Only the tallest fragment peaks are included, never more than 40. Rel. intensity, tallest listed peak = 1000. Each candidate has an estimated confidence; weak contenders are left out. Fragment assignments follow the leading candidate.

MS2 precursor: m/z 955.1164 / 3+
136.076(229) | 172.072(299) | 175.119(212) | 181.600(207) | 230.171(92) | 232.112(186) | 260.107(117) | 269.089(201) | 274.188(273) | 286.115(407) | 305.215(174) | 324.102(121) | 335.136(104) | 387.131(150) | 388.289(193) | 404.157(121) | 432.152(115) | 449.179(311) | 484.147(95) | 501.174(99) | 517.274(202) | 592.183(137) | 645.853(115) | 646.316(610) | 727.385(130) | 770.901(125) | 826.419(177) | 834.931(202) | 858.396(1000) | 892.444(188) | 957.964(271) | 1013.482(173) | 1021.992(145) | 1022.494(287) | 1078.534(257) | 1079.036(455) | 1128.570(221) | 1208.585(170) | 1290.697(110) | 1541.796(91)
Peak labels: y1 +R at 175.119, y2 +V at 274.188, y4 +NE at 517.274, y5 +E at 646.316, y7 +PD at 858.396, y8 +K(+304.21) at 1290.697, y8++ at 645.853, y9++ +Y at 727.385, y10++ +S at 770.901, y11++ +Q at 834.931, y12++ +D at 892.444, y13++ +M at 957.964, y14++ +Q at 1021.992, y15++ +L at 1078.534, b2 +NG at 172.072, b3 +N at 286.115, b4 +Y at 449.179, y11-NH3++ at 826.419, y14-NH3++ at 1013.482, b3-NH3 at 269.089, b4-NH3 at 432.152, b5-NH3 at 592.183, int(C(+57.02)V-CO) at 232.112, int(C(+57.02)V) at 260.107, int(YC(+57.02)) at 324.102, int(GNY) at 335.136, Imm-Y at 136.076, whole tag at 305.215, y14++ isotope at 1022.494, y15++ isotope at 1079.036
Shortlist: {"NGNYC(+57.02)VLQMDQSYK(+304.21)PDENEVR": 0.99}
Modified residues: carbamidomethylation on C5 and a TMTpro tag on K14 | Molecular formula: C114[13C]7H188N32[15N]2O42S2 | Observed mass: 2862.327 Da | Order not shown by the fragments: N1-G2, C5-V6, P15-D16, N18-E19

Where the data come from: The sample was obtained from Mus musculus. The sample: multiplex: pooled TMTpro-16plex channels of mixed experimental conditions. Enzyme: trypsin. How were the spectra acquired? On Orbitrap Eclipse, using HCD.